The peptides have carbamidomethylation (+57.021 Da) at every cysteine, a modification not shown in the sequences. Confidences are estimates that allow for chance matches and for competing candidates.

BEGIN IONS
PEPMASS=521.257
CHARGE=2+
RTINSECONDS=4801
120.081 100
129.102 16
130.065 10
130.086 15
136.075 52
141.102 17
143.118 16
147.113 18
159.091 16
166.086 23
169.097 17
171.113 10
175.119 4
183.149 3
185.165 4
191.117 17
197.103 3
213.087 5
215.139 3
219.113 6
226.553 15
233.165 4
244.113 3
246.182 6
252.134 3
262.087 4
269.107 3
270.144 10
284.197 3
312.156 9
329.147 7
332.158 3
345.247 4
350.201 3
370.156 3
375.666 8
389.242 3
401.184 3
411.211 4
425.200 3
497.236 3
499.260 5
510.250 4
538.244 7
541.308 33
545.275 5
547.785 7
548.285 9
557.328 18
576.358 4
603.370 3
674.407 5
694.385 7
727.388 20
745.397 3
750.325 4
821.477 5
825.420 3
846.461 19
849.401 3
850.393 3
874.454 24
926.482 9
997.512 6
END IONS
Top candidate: AVITCPAYF
ID confidence: 60%
Alternative assignments: anything else, 40%
Precursor neutral mass: 1040.499 Da
Explained peaks: imm. F (120.081); imm. Y (136.075); a2 (143.118); y1 (166.086); b2 (171.113); b3 (284.197); y2 (329.147); int PAY (332.158); y4 (497.236); b5 (545.275)

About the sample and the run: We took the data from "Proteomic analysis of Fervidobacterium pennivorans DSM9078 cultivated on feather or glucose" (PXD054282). Species of origin: Fervidobacterium pennivorans DSM 9078. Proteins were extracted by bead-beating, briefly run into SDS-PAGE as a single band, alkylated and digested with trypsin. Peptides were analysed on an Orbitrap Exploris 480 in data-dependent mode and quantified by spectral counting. Recorded for this sample: strain: DSM 9078; genome: CP003260. Digestion protease: trypsin. Note that the instrument was Orbitrap Exploris 480.